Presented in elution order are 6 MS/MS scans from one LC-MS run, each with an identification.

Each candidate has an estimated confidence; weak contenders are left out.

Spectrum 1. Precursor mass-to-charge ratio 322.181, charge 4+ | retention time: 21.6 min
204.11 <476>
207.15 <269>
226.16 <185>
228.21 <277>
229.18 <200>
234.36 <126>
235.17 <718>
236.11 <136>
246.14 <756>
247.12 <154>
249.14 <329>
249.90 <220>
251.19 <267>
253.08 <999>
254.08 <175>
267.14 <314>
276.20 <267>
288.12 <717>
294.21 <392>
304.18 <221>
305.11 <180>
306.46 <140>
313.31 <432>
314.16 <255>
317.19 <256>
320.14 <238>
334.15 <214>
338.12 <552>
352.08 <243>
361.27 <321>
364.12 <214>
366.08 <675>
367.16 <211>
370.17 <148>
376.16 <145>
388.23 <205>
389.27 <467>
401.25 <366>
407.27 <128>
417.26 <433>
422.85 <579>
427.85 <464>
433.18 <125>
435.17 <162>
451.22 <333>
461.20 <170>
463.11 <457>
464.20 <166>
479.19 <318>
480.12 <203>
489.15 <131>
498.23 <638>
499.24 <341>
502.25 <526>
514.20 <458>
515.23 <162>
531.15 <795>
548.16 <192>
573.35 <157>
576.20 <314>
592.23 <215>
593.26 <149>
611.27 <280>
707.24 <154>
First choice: VPHGGGGIIHDVK
Conf.: 99%
Protein: DNA-directed RNA polymerase subunit beta (rpoB, P37870)
Residues whose order the peaks leave open: V1-H3, G7-I8, V12-K13
Fragment matches:
- y2, 246.14
- b6^2, 253.08
- b3, 334.15
- b8^2, 338.12
- y3, 361.27
- b10^2, 463.11
- y4, 498.23
- y5, 611.27

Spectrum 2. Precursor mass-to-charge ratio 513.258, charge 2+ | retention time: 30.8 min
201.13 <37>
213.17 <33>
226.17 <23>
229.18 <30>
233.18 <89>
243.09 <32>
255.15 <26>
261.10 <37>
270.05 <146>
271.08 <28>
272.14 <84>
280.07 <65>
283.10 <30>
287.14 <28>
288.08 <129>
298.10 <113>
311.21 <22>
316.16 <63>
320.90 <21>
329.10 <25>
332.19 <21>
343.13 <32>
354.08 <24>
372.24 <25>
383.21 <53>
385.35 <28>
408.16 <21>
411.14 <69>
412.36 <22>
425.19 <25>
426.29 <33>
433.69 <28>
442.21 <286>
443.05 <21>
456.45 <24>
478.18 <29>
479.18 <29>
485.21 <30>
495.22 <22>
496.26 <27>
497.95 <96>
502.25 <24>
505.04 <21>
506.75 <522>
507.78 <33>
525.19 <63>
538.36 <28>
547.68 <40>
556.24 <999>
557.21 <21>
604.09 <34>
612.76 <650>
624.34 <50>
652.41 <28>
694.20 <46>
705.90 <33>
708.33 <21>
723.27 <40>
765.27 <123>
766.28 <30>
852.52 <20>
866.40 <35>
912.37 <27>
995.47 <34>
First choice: LFASEMATR
Conf.: 90%
Protein: Probable acyl-CoA dehydrogenase YngJ (yngJ, O34421)
Residues whose order the peaks leave open: S4-E5, M6-R9
Fragment matches:
- a2, 233.18
- b2-18, 243.09
- b2, 261.10
- y3-18, 329.10
- b3, 332.19
- y4, 478.18
- y6, 694.20
- y7, 765.27
- y7 iso1, 766.28
- y8, 912.37

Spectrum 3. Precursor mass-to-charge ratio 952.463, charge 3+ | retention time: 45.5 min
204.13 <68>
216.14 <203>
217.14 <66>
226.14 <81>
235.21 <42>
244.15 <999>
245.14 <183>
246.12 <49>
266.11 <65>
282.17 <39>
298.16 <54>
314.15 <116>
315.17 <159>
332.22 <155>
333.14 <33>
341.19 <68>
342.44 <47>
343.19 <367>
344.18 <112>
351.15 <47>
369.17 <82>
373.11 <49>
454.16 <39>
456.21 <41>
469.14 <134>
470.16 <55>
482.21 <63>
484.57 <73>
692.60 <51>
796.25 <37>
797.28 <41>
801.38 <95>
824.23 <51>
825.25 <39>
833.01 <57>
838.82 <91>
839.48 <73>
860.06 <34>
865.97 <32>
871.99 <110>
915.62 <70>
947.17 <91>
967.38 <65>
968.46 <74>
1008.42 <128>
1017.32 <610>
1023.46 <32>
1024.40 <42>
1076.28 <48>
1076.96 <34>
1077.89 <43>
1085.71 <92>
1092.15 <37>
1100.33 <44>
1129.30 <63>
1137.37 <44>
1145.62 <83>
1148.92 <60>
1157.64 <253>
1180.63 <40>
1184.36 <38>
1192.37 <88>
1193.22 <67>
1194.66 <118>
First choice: GWVLSGSHPFQFEMGIDRENVHQGK
Conf.: 99%
Protein: Uncharacterized HTH-type transcriptional regulator YbfP (ybfP, O31456)
Residues whose order the peaks leave open: G1-W2, S5-E13, M14-D17, R18-V21, G24-K25
Fragment matches:
- y2, 204.13
- a2, 216.14
- b2-18, 226.14
- y4^2, 235.21
- b2, 244.15
- y3-18, 314.15
- a3 or y3-17, 315.17
- y3, 332.22
- b3, 343.19
- b4, 456.21
- y4, 469.14
- y4 iso1, 470.16
- y12^2, 692.60
- y22^3, 838.82
- y8, 967.38

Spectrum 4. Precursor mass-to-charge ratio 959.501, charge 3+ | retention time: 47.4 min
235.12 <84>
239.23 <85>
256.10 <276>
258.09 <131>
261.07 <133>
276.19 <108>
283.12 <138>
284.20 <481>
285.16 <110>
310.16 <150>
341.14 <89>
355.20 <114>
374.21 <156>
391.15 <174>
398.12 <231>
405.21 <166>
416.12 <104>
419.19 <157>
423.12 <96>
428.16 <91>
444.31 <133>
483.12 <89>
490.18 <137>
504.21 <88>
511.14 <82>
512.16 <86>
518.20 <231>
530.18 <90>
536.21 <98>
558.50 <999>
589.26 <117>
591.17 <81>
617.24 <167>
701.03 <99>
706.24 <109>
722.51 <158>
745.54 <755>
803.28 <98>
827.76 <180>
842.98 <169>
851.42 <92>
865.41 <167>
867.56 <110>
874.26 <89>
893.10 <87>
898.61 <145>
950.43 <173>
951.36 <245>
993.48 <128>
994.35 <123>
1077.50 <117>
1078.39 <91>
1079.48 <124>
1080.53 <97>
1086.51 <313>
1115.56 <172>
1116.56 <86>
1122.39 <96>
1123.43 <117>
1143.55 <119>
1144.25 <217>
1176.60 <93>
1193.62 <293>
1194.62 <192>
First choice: AIVIGHDWGGAVAWHLASTRPEYLEK
Conf.: 99%
Protein: AB hydrolase superfamily protein YfhM (yfhM, O31581)
Residues whose order the peaks leave open: A1-V3, I4-H6, G9-A11, A13-W14, H15-L16, S18-L24, E25-K26
Fragment matches:
- a3, 256.10
- y2, 276.19
- b3, 284.20
- b6, 591.17
- b7, 706.24
- y12^2, 722.51
- y14^2, 851.42
- y18^2, 993.48
- b11, 1077.50
- b11 iso1, 1078.39
- y19^2, 1086.51
- y9, 1122.39
- y20^2, 1143.55
- b12, 1176.60
- y10, 1193.62
- y10 iso1, 1194.62

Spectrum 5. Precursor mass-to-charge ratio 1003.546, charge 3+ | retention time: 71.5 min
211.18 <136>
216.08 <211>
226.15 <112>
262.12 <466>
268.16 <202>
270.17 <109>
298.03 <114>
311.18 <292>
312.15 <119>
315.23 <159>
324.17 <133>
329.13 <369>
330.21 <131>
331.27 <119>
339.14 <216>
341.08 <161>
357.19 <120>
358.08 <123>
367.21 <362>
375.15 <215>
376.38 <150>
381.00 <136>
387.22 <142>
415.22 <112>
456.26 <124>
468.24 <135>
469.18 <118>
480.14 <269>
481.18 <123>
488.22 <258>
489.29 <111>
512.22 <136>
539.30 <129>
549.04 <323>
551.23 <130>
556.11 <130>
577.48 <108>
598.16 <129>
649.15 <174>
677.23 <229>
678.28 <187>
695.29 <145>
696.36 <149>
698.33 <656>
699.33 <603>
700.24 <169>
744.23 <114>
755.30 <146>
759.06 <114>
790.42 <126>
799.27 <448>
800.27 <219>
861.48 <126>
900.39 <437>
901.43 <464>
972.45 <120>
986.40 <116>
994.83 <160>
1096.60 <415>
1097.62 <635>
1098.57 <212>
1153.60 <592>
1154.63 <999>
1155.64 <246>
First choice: QSIPLGVIAGFADATGGGGWGPVTTPILLSR
Conf.: 90%
Protein: Probable membrane transporter protein YtnM (ytnM, O34430)
Residues whose order the peaks leave open: Q1-S2, P4-L5, G6-V7, I8-A12, D13-W20, P22-V23, P26-I27, S30-R31
Fragment matches:
- b2, 216.08
- y2, 262.12
- b3, 329.13
- y3-18, 357.19
- y3, 375.15
- y4, 488.22
- y4 iso1, 489.29
- b5, 539.30
- y10^2, 549.04
- y11^2, 577.48
- b7, 695.29
- y6, 698.33
- b8-18, 790.42
- y7, 799.27
- y7 iso1, 800.27
- b9-18 or y18-18^2, 861.48
- y8, 900.39
- y10, 1096.60
- y11, 1153.60
- b12, 1154.63
- b12 iso1, 1155.64

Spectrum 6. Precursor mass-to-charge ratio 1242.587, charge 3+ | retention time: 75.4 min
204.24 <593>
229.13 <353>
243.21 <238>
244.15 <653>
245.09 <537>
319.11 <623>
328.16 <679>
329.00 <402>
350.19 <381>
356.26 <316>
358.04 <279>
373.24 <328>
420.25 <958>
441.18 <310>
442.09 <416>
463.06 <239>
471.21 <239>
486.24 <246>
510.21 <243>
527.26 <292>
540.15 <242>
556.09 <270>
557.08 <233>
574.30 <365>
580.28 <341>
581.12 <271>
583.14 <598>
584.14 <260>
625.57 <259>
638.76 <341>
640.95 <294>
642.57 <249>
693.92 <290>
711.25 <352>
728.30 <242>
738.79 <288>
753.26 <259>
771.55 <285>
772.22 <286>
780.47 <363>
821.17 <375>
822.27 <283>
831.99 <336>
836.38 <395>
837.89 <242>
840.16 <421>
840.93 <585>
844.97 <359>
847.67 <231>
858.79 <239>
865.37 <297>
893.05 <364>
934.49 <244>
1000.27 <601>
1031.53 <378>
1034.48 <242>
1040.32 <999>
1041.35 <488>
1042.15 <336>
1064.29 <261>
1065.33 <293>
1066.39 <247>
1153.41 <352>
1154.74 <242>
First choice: NGLTLHLDDAC[Carbamidomethyl]SFDELLDGLQNMLSIEQYTDGK
Conf.: 90%
Protein: Septum site-determining protein MinC (minC, Q01463)
Residues whose order the peaks leave open: N1-D14, L16-M23, S25-I26, G32-K33
Fragment matches:
- y2, 204.24
- y3, 319.11
- y6^2, 356.26
- a4, 358.04
- y4, 420.25
- a5, 471.21
- y5, 583.14
- y5 iso1, 584.14
- y6, 711.25
- b14^2, 780.47
- y7, 840.16
- b15^2, 844.97
- y9, 1040.32
- y9 iso1, 1041.35
- y10, 1153.41

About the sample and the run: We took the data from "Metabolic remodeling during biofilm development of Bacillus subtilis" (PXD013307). Origin (species): Bacillus subtilis subsp. subtilis NCIB 3610 = ATCC 6051 = DSM 10. Conditions of this sample: strain: NCIB 3610; material: pellicle biofilm cells; time: 32 h. Enzymatic digestion was performed using trypsin. Fragmentation technique: HCD. Fragment m/z values are accurate only to about 0.5.